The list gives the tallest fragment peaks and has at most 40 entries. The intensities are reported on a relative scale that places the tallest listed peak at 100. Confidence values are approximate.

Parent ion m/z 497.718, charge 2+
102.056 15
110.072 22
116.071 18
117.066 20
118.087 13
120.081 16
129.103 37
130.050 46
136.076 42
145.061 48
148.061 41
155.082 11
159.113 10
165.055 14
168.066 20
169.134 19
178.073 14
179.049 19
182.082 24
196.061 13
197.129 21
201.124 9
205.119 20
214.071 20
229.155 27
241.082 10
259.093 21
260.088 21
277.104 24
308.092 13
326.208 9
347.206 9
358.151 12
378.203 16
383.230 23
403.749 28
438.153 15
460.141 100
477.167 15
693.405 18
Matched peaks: 110.072 is imm. H | 117.066 is a2 | 136.076 is imm. Y | 145.061 is b2 | 182.082 is y1 | 260.088 is b3 | 358.151 is internal YGH | 378.203 is y3
Match: SGDYGHPVY
Confidence: tentative, 60%
Measured neutral mass: 993.421 Da

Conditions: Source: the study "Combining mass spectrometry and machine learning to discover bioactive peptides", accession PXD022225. Species: Mus musculus. The peptides under study were measured in the absence of a protease digestion step. The fragments were produced by HCD.